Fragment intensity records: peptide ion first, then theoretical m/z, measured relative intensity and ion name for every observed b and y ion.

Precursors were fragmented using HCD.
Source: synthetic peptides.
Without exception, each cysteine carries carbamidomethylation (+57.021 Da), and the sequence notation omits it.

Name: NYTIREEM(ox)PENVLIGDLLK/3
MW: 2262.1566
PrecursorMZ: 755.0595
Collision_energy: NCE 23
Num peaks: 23
147.113 11 y1
278.114 36 b2
373.281 9 y3
379.161 11 b3
453.719 8 b7^2
527.237 22 b8^2
545.329 40 y5
605.856 64 y11^2
640.285 16 b10^2
658.413 47 y6
679.373 15 y12^2
697.306 17 b11^2
746.840 100 b12^2
771.497 93 y7
803.383 19 b13^2
870.566 18 y8
886.467 14 y15^2
906.432 24 b7
943.009 19 y16^2
984.609 34 y9
993.532 76 y17^2
1053.467 63 b8
1210.704 33 y11

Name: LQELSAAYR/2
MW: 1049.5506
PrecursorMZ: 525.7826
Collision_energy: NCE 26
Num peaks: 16
175.119 5 y1
242.150 48 b2
284.148 1 y5^2
338.182 3 y2
340.690 1 y6^2
371.193 19 b3
409.219 6 y3
469.241 9 y8^2
480.257 10 y4
484.277 3 b4
567.289 32 y5
571.309 1 b5
680.373 28 y6
713.383 1 b7
809.415 100 y7
937.474 4 y8

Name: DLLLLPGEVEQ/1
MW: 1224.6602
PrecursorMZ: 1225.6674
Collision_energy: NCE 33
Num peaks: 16
147.076 5 y1
229.118 25 b2
276.119 4 y2
342.202 100 b3
375.187 4 y3
455.286 45 b4
504.230 1 y4
561.251 1 y5
568.370 6 b5
658.304 96 y6
665.423 1 b6
722.445 1 b7
771.388 11 y7
851.487 1 b8
884.472 1 y8
950.556 1 b9

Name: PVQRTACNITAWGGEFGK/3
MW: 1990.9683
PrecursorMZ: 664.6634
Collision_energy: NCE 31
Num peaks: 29
147.113 35 y1
197.128 31 b2
204.134 20 y2
325.187 9 b3
351.203 29 y3
390.687 8 y7^2
407.205 20 b7^2
464.227 100 b8^2
480.245 8 y4
481.288 5 b4
520.769 25 b9^2
537.267 16 y5
571.293 19 b10^2
590.293 7 y11^2
594.288 77 y6
606.811 7 b11^2
653.373 6 b6
699.851 15 b12^2
728.362 6 b13^2
780.367 64 y7
813.404 21 b7
834.402 9 y15^2
851.405 52 y8
898.431 21 y16^2
927.447 53 b8
947.965 14 y17^2
952.452 63 y9
1040.531 16 b9
1212.615 9 b11

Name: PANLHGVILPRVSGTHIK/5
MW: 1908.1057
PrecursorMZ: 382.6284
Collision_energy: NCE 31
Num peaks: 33
147.113 63 y1
169.097 29 b2
199.132 16 y3^2
249.655 2 y4^2
260.197 50 y2
267.145 38 b5^2
283.140 98 b3
295.656 49 b6^2
332.198 10 y9^3
345.190 34 b7^2
390.237 8 b11^3
396.224 23 b4
397.256 14 y3
401.732 9 b8^2
458.274 7 b9^2
471.277 3 b14^3
497.793 100 y9^2
498.303 60 y4
505.304 30 y14^3
533.283 6 b5
554.335 43 y10^2
555.325 13 y5
581.013 2 y16^3
590.305 11 b6
610.877 39 y11^2
642.357 9 y6
660.411 3 y12^2
688.922 30 y13^2
706.412 7 b14^2
741.425 7 y7
757.452 6 y14^2
802.457 6 b8
994.579 7 y9

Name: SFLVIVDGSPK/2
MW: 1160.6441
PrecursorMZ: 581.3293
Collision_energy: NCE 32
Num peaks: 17
147.113 2 y1
235.108 100 b2
244.166 35 y2
331.198 6 y3
348.192 68 b3
358.203 2 y7^2
388.219 20 y4
407.737 1 y8^2
447.260 14 b4
464.279 1 y9^2
503.246 18 y5
560.344 1 b5
602.314 38 y6
715.398 76 y7
814.467 49 y8
927.551 27 y9
1074.619 1 y10

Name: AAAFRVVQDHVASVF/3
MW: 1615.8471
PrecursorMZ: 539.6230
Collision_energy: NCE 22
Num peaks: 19
143.081 4 b2
166.086 100 y1
214.119 1 b3
265.155 3 y2
422.245 1 b8^2
423.224 1 y4
548.288 6 b10^2
597.823 15 b11^2
628.841 1 y11^2
633.341 27 b12^2
676.857 55 b13^2
702.375 3 y12^2
715.425 1 b7
726.391 31 b14^2
737.894 14 y13^2
773.412 2 y14^2
843.484 1 b8
902.437 1 y8
958.510 1 b9